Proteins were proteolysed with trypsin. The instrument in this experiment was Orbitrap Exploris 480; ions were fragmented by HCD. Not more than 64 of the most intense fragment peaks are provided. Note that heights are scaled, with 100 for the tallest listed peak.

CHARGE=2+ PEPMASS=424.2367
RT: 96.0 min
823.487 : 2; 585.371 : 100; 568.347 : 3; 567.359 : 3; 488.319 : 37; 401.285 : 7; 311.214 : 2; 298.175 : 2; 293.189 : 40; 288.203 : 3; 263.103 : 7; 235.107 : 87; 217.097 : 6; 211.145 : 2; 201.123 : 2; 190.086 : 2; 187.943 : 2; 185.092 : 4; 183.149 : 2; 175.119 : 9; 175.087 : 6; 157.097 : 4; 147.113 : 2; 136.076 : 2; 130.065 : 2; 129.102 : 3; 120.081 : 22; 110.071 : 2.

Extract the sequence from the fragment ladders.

The precursor m/z of 424.2367 at charge 2+ translates to a neutral mass of 846.459 Da.

y series (read from the C-terminus; start 19.018, water plus a proton):
y1 175.119: +156.101 = R
y2 288.203: +113.084 = L/I
y3 401.285: +113.082 = L/I
y4 488.319: +87.034 = S
y5 585.371: +97.052 = P
Delta mass, final y ion to intact peptide (MH+): 262.10 = a gap, perhaps D + F, or M + M

Partial sequence: <262.10>PSLLR. L = Leu or Ile.

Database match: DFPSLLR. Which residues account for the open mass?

The gap of 262.10 is DF, calculated 262.095.
The whole peptide comes to 846.460 Da, against 846.459 measured.

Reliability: very strong
What each peak is: 175.12 (y1) | 288.20 (y2) | 401.29 (y3) | 488.32 (y4) | 585.37 (y5) | 293.19 (y5++) | 263.10 (b2) | 567.36 (y5-H2O) | 568.35 (y5-NH3) | 235.11 (a2) | 157.10 (int PS-CO) | 185.09 (int PS) | 201.12 (int SL) | 298.18 (int PSL) | 120.08 (immonium F)